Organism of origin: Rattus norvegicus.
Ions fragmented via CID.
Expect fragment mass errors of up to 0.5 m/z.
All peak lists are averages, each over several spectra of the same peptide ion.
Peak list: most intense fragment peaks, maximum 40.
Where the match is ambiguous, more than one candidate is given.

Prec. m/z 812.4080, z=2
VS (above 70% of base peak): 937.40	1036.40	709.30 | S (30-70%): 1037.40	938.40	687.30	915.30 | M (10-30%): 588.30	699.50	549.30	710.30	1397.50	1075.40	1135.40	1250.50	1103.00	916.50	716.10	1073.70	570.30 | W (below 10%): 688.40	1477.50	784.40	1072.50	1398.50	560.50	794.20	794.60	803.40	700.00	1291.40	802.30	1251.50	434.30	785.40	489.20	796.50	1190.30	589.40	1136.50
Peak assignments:
* 434.30 = y3
* 549.30 = y4
* 709.30 = y5
* 937.40 = y7
* 1036.40 = y8
* 1135.40 = y9
* 1250.50 = y10
* 1397.50 = y11
* 699.50 = y11++
* 489.20 = b4
* 588.30 = b5
* 687.30 = b6
* 802.30 = b7
* 915.30 = b8
* 1075.40 = b9
* 1190.30 = b10
* 1291.40 = b11
* 1477.50 = b12
* 570.30 = b5-H2O
* 784.40 = b7-H2O
* 803.40 = precursor-H2O++
* 589.40 = b5 iso1
* 688.40 = b6 iso1
* 710.30 = y5 iso1
* 938.40 = y7 iso1
* 1037.40 = y8 iso1
* 1136.50 = y9 iso1
* 1251.50 = y10 iso1
* 1398.50 = y11 iso1
Proposed sequence: LLFDVVDIC(cam)DTWK (0.99)
Mods: carbamidomethylation on C9; Calculated mass: 1622.8014 Da; Residues the ladder does not order: none